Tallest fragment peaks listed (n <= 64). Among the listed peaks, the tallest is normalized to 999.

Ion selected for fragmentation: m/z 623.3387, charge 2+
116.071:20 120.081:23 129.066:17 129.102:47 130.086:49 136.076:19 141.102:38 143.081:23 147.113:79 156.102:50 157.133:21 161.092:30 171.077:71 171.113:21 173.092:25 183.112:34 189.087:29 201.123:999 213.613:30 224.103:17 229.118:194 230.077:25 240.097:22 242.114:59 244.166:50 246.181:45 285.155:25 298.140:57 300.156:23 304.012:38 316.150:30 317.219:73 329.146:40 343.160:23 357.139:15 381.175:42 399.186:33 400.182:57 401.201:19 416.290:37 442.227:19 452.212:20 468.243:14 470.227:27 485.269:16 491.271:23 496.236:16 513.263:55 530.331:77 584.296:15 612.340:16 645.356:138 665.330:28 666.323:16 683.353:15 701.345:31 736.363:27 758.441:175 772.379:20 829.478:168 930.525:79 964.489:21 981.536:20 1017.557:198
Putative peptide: DISTALDNVAVK 99%
Modifications: none | Theoretical neutral mass: 1244.6612 Da | Precursor mass error: +1.3 ppm | Backbone bonds with an ion: 10 of 11 | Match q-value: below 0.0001 | Order not fixed by the main ion series: D1-I2
Annotated peaks: 129.102 y1-H2O | 130.086 y1-NH3 | 147.113 y1 | 161.092 int ST-CO | 171.077 int ST-H2O | 171.113 int VA | 173.092 int TA | 189.087 int ST | 201.123 a2 | 229.118 b2 | 230.077 int DN | 246.181 y2 | 285.155 int NVA | 298.140 b3-H2O | 300.156 int ALD | 316.150 b3 | 317.219 y3 | 329.146 int DNV | 343.160 int LDN | 399.186 b4-H2O | 400.182 int DNVA | 401.201 int TALD | 416.290 y4 | 442.227 int LDNV | 470.227 b5-H2O | 530.331 y5 | 645.356 y6 | 758.441 y7 | 829.478 y8 | 930.525 y9 | 1017.557 y10

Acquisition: The sample analysed here came from Helicobacter cinaedi CCUG 18818 = ATCC BAA-847. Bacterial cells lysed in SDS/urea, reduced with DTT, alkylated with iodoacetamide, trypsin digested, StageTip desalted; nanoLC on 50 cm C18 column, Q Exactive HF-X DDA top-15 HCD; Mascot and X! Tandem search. Sample conditions: strain: ATCC BAA-847. Protease used: trypsin.